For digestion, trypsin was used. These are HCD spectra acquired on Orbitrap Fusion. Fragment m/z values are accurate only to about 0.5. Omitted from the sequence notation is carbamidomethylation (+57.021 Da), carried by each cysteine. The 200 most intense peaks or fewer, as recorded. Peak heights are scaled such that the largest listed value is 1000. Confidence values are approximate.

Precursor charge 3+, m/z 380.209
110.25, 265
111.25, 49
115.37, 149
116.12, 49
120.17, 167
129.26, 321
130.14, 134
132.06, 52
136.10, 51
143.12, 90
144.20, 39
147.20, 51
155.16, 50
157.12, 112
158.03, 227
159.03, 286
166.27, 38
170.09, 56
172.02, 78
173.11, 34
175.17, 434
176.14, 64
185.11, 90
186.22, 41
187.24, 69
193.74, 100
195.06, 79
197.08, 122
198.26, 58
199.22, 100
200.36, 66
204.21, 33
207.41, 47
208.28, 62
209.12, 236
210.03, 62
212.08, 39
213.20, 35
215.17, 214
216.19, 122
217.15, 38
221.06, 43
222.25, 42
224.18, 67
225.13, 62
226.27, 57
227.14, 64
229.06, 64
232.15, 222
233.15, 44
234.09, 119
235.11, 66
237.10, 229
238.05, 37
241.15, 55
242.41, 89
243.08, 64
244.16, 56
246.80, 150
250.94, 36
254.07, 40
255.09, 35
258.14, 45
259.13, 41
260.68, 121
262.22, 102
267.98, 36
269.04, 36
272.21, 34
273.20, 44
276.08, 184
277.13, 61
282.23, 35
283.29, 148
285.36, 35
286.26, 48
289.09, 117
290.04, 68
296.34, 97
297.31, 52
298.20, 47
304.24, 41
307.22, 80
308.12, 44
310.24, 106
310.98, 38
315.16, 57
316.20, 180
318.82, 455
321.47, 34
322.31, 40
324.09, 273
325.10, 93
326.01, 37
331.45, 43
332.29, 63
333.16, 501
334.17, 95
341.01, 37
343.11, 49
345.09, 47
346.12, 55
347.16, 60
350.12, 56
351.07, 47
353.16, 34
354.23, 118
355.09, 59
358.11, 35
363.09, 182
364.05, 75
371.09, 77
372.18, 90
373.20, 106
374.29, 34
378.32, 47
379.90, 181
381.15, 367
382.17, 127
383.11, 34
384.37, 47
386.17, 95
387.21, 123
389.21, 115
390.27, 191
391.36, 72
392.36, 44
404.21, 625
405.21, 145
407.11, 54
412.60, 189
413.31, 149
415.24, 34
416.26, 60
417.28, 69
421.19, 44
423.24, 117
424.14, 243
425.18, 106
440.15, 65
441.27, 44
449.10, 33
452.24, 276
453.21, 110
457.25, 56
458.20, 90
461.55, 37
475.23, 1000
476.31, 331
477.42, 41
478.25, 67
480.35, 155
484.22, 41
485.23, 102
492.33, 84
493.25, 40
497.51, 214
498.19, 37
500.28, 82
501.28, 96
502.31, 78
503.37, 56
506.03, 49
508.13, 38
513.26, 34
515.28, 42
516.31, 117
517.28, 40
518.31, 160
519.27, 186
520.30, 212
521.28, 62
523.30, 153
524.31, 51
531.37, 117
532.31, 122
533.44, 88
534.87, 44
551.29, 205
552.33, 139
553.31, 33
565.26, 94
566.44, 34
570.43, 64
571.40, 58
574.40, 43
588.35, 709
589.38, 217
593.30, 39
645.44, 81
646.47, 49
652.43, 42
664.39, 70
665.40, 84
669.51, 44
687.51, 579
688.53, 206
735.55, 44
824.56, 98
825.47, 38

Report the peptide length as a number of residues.
A total of 11 residues.

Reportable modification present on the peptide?
No, none.

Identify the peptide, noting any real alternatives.
  AGWHVIAATGR (very high)

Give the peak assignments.
157.12 y1-H2O, 159.03 W immonium, 175.17 y1, 215.17 y2-NH3, 232.15 y2, 316.20 y3-NH3, 333.16 y3, 387.21 y4-NH3, 404.21 y4, 405.21 y4 isotope, 452.24 b4, 453.21 b4 isotope, 475.23 y5, 476.31 y5 isotope, 551.29 b5, 588.35 y6, 589.38 y6 isotope, 664.39 b6, 687.51 y7, 688.53 y7 isotope, 824.56 y8, 825.47 y8 isotope